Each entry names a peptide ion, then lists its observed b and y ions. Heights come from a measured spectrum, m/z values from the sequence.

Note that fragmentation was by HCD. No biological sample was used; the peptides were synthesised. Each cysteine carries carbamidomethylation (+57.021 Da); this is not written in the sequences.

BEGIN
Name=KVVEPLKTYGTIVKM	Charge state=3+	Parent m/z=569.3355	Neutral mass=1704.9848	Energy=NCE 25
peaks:
150.058 / 1000 [y1]
228.171 / 227 [b2]
278.153 / 409 [y2]
327.239 / 91 [b3]
377.222 / 136 [y3]
448.284 / 91 [b8++]
456.282 / 182 [b4]
520.794 / 91 [y9++]
558.327 / 91 [b10++]
591.353 / 91 [y5]
625.862 / 273 [y11++]
648.375 / 273 [y6]
665.392 / 227 [b12++]
666.419 / 227 [b6]
690.384 / 136 [y12++]
714.927 / 636 [b13++]
739.918 / 636 [y13++]
789.452 / 636 [y14++]
794.513 / 136 [b7]
811.438 / 136 [y7]
912.486 / 182 [y8]
1040.581 / 45 [y9]
END

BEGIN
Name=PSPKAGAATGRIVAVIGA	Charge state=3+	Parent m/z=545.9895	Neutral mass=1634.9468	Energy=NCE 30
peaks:
147.076 / 350 [y2]
185.092 / 60 [b2]
260.160 / 90 [y3]
410.240 / 10 [b4]
481.277 / 30 [b5]
497.775 / 20 [b11++]
554.317 / 20 [b12++]
603.851 / 70 [b13++]
609.336 / 10 [b7]
639.370 / 510 [b14++]
688.904 / 1000 [b15++]
745.446 / 180 [b16++]
773.957 / 50 [b17++]
1376.801 / 10 [b15]
END

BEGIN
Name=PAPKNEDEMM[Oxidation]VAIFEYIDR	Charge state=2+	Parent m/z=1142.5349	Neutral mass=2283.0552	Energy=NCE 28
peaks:
169.097 / 33 [b2]
175.119 / 200 [y1]
566.293 / 100 [y4]
637.330 / 67 [b6]
695.336 / 67 [y5]
752.357 / 133 [b7]
842.404 / 233 [y6]
881.400 / 33 [b8]
955.488 / 100 [y7]
1058.490 / 1000 [y17++]
1094.008 / 67 [y18++]
1125.594 / 100 [y9]
1258.544 / 67 [b11]
1442.665 / 33 [b13]
END

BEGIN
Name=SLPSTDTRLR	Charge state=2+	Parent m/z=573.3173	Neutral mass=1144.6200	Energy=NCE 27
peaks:
175.119 / 60 [y1]
201.123 / 50 [b2]
473.259 / 1000 [y8++]
529.801 / 40 [y9++]
545.352 / 130 [y4]
601.283 / 20 [b6]
848.458 / 20 [y7]
945.511 / 110 [y8]
971.516 / 40 [b9]
END

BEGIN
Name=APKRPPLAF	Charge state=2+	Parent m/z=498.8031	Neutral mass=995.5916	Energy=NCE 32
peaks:
166.086 / 870 [y1]
169.097 / 140 [b2]
237.123 / 260 [y2]
275.677 / 20 [b5++]
297.192 / 30 [b3]
324.203 / 40 [b6++]
380.745 / 780 [b7++]
414.758 / 80 [y7++]
416.264 / 350 [b8++]
453.293 / 190 [b4]
463.285 / 1000 [y8++]
544.313 / 290 [y5]
550.346 / 20 [b5]
700.414 / 240 [y6]
760.483 / 470 [b7]
828.509 / 560 [y7]
831.520 / 290 [b8]
925.562 / 200 [y8]
END

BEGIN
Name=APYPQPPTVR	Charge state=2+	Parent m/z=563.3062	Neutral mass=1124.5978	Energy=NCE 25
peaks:
169.097 / 260 [b2]
175.119 / 40 [y1]
285.174 / 20 [y5++]
332.160 / 350 [b3]
397.730 / 920 [y7++]
429.213 / 30 [b4]
472.288 / 20 [y4]
479.261 / 580 [y8++]
527.788 / 160 [y9++]
557.272 / 130 [b5]
569.341 / 520 [y5]
697.399 / 80 [y6]
794.452 / 1000 [y7]
951.493 / 20 [b9]
957.515 / 200 [y8]
END

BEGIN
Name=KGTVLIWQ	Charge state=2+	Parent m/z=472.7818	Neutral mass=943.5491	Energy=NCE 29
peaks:
147.076 / 1000 [y1]
186.124 / 20 [b2]
287.171 / 30 [b3]
333.156 / 650 [y2]
386.240 / 100 [b4]
399.747 / 40 [b7++]
446.240 / 30 [y3]
499.324 / 270 [b5]
559.324 / 10 [y4]
612.408 / 880 [b6]
798.487 / 450 [b7]
END

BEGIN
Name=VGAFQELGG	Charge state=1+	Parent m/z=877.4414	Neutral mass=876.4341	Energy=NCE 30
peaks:
157.097 / 150 [b2]
228.134 / 1000 [b3]
375.203 / 650 [b4]
503.261 / 750 [b5]
632.304 / 690 [b6]
745.388 / 480 [b7]
END

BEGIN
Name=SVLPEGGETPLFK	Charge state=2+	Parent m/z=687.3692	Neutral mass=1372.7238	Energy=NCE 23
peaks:
147.113 / 20 [y1]
187.108 / 150 [b2]
300.192 / 130 [b3]
504.318 / 20 [y4]
537.777 / 1000 [y10++]
594.319 / 330 [y11++]
791.430 / 20 [y7]
848.451 / 40 [y8]
977.494 / 20 [y9]
1074.547 / 260 [y10]
1187.631 / 20 [y11]
END

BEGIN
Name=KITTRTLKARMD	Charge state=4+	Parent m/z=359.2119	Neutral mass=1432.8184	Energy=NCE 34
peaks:
134.045 / 70 [y1]
265.085 / 40 [y2]
310.663 / 30 [y5++]
351.219 / 10 [b6++]
364.538 / 10 [y9+++]
398.220 / 130 [y10+++]
407.761 / 20 [b7++]
421.186 / 100 [y3]
434.268 / 10 [b11+++]
435.915 / 90 [y11+++]
444.282 / 20 [b4]
492.223 / 480 [y4]
495.779 / 30 [y8++]
546.303 / 300 [y9++]
596.827 / 1000 [y10++]
600.383 / 20 [b5]
620.318 / 100 [y5]
701.430 / 50 [b6]
733.403 / 10 [y6]
814.515 / 10 [b7]
834.450 / 20 [y7]
END

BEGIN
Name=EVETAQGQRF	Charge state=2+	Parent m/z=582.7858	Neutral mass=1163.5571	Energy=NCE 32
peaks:
166.086 / 70 [y1]
229.118 / 250 [b2]
318.167 / 20 [y5++]
322.187 / 130 [y2]
353.685 / 20 [y6++]
358.161 / 70 [b3]
404.209 / 20 [y7++]
450.246 / 70 [y3]
459.209 / 30 [b4]
507.267 / 790 [y4]
635.326 / 730 [y5]
706.363 / 700 [y6]
807.411 / 880 [y7]
936.453 / 1000 [y8]
END